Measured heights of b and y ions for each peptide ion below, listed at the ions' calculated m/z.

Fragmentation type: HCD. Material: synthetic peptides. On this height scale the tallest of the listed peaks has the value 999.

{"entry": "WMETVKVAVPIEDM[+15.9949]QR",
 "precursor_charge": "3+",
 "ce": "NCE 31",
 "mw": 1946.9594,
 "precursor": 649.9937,
 "masses": [175.1190,318.1271,437.7282,447.1697,450.2129,452.7133,473.2468,502.2475,548.2173,565.2399,647.2858,651.3477,694.2825,775.3807,807.3665,815.9271,874.4492,881.4473,904.4193,945.4863,1003.4877,1044.5547,1074.5248,1173.5933],
 "heights": [192,99,25,35,112,742,22,37,22,124,86,31,583,29,249,68,87,70,999,213,81,137,126,39],
 "ann": ["y1+","b2+","b7++","b3+","y3+","y7++","b8++","y8++","b4+","y4+","b5+","y11++","y5+","b6+","y6+","y14++","b7+","y15++","y7+","b8+","y8+","b9+","y9+","y10+"]}

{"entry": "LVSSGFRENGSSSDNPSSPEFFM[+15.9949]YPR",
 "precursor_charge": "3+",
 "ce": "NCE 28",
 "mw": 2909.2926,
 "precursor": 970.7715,
 "masses": [175.1190,213.1598,272.1717,300.1918,435.2350,551.7549,582.2704,591.3137,595.2710,687.3134,712.3260,729.3389,744.3348,769.3475,817.8739,861.3899,876.4073,953.4323,990.5003,1005.4499,1047.5217,1102.5027,1134.5538,1189.5347,1221.5858,1276.5667,1306.0614,1349.5774,1373.6195,1423.6448,1487.6624,1537.6877,1808.8046],
 "heights": [18,255,153,60,110,457,99,25,148,388,92,184,18,102,37,29,246,44,69,104,44,999,80,282,76,190,25,143,269,250,32,350,30],
 "ann": ["y1+","b2+","y2+","b3+","y3+","y8++","y4+","b6+","y9++","y11++","b14++","y5+","y12++","b15++","b16++","b17++","y6+","b19++","b9+","y7+","b10+","y8+","b11+","y9+","b12+","y10+","y23++","y24++","y11+","b14+","y12+","b15+","b18+"]}

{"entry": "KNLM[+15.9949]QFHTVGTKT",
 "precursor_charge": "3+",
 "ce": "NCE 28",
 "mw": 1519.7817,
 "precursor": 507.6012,
 "masses": [120.0655,243.1452,248.1605,252.1360,303.6765,316.1653,349.2082,356.2292,372.2060,406.2296,445.7402,458.2289,503.2646,505.2980,508.7527,509.7694,558.2869,583.2872,586.7977,606.3457,631.3232,637.3215,639.8292,696.8506,701.3690,743.4046,778.3916,890.4730,915.4506,1016.4982,1018.5316,1115.5667,1165.5670],
 "heights": [999,82,202,11,25,14,51,55,162,264,39,537,82,333,608,73,161,183,454,528,162,713,259,547,506,129,167,25,59,15,28,23,32],
 "ann": ["y1+","b2+","y2+","b4++","y6++","b5++","y3+","b3+","y7++","y4+","y8++","b7++","b4+","y5+","b8++","y9++","b9++","y10++","b10++","y6+","b5+","b11++","y11++","y12++","b12++","y7+","b6+","y8+","b7+","b8+","y9+","b9+","y10+"]}

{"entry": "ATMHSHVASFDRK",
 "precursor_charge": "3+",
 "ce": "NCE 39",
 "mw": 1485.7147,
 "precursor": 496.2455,
 "masses": [147.1128,173.0921,221.0994,303.2139,333.1448,382.6790,418.2408,441.1915,480.2565,565.3093,592.3020,652.3413,657.8222,665.2824,723.3784,822.4468,959.5057,1046.5377],
 "heights": [248,209,52,270,179,65,71,118,81,165,161,651,89,250,999,263,194,188],
 "ann": ["y1+","b2+","b4++","y2+","b6++","b7++","y3+","b4+","y8++","y4+","y10++","y5+","y11++","b6+","y6+","y7+","y8+","y9+"]}

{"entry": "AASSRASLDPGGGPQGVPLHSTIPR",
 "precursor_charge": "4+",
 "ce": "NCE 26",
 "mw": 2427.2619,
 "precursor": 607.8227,
 "masses": [143.0815,175.1190,237.1270,272.1717,316.1616,355.7008,430.2170,434.5823,453.5895,460.7693,472.5966,473.2467,507.2542,510.3035,523.9547,535.7649,538.8142,544.2838,562.2971,564.2756,573.3355,602.8435,612.8020,619.3185,631.3158,651.3699,679.8806,708.3913,736.9020,744.3999,762.7365,785.4285,786.4155,842.9419,859.4268,920.5312,1013.5010,1127.5439],
 "heights": [66,46,15,41,15,31,58,274,53,120,26,21,52,17,999,49,89,18,115,87,53,23,28,23,66,155,28,100,145,99,121,288,161,31,471,121,32,43],
 "ann": ["b2+","y1+","b5++","y2+","b7++","y6++","b9++","y12+++","y13+++","y8++","y14+++","b5+","b11++","y9++","y16+++","b12++","y10++","b6+","y17+++","b13++","y5+","y11++","b14++","b20+++","b7+","y12++","y13++","y14++","y15++","b8+","y23+++","y16++","y24+++","y17++","b9+","y8+","b11+","b13+"]}

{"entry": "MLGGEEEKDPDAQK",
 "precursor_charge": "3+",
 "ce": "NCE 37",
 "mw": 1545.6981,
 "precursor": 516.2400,
 "masses": [147.1128,245.1318,275.1714,279.6477,302.1533,346.2085,401.2087,461.2354,465.7300,530.2513,558.2882,594.7726,623.2833,651.7941,673.3151,708.3361,746.3026,801.4101,930.4527,1059.4952,1188.5378,1245.5593,1302.5808],
 "heights": [335,162,129,14,23,413,19,72,17,31,999,22,51,293,211,88,104,122,97,57,8,11,10],
 "ann": ["y1+","b2+","y2+","y5++","b3+","y3+","y7++","y4+","y8++","y9++","y5+","y10++","y11++","y12++","y6+","y13++","b7+","y7+","y8+","y9+","y10+","y11+","y12+"]}

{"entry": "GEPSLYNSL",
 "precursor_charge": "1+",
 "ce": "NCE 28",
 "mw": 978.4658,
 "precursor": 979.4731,
 "masses": [132.1019,187.0713,219.1339,284.1241,333.1768,371.1561,484.2402,496.2402,609.3243,647.3035,696.3563,761.3464,793.4091,848.3785,922.4517],
 "heights": [3,20,34,47,69,59,321,145,61,402,8,112,999,109,4],
 "ann": ["y1+","b2+","y2+","b3+","y3+","b4+","b5+","y4+","y5+","b6+","y6+","b7+","y7+","b8+","y8+"]}